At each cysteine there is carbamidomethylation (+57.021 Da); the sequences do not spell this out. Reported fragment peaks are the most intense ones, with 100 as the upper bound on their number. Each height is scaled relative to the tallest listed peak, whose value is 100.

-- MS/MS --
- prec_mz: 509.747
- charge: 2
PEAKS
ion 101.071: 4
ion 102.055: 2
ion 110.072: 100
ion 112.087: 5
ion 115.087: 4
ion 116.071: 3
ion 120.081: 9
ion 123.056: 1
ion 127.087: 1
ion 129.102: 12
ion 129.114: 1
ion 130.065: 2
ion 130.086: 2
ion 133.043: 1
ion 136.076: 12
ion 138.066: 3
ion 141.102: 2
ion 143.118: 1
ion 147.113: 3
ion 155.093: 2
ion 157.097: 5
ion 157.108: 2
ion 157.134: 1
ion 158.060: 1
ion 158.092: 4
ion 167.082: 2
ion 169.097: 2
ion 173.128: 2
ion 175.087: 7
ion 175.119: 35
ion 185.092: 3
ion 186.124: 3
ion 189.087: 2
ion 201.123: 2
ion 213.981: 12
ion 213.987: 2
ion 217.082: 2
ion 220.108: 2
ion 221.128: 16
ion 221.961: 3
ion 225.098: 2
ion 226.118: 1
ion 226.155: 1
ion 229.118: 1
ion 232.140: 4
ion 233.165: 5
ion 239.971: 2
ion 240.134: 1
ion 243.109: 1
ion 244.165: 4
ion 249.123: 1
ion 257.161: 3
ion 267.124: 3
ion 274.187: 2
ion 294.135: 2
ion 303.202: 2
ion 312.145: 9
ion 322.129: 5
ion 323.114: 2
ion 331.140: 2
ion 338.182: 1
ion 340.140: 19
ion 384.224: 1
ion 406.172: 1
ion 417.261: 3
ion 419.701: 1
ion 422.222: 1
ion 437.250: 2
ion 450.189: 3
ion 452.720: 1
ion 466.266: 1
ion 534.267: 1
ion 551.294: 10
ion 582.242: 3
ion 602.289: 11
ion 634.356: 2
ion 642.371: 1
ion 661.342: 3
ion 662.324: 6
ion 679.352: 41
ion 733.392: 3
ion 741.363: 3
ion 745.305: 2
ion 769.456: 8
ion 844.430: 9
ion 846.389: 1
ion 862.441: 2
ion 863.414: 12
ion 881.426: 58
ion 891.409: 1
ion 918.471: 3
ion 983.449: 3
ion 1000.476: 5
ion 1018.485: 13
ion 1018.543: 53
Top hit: HW(ox)QNYVR [0.90]
Intensity explained: 55%; Cleavages seen: 6 of 6; Precursor neutral mass: 1017.479 Da; Stretches of unproven order: none
Ions assigned: 101.071 -> imm Q; 110.072 -> imm H; 112.087 -> imm R-NH3; 129.114 -> imm R; 136.076 -> imm Y; 157.108 -> y1-H2O; 158.092 -> y1-NH3; 175.119 -> y1; 243.109 -> int(QN); 257.161 -> y2-NH3; 274.187 -> y2; 312.145 -> a2; 322.129 -> b2-H2O; 331.140 -> int(W(ox)Q); 340.140 -> b2; 406.172 -> int(QNY); 437.250 -> y3; 450.189 -> b3-H2O; 534.267 -> y4-NH3; 551.294 -> y4; 582.242 -> b4; 662.324 -> y5-NH3; 679.352 -> y5; 745.305 -> b5; 881.426 -> y6; 1018.485 -> precursor

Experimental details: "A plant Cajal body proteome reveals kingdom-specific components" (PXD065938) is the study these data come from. The sample derives from Nicotiana benthamiana. The sample: material: leaf; extract: streptavidin-enriched biotinylated proteins; treatment: biotin labelling; method: Q Exactive HF, top7; pooled peak list. The digesting enzyme was trypsin. Multiply charged fragments may be listed at their singly charged m/z, since the data were charge-deconvoluted.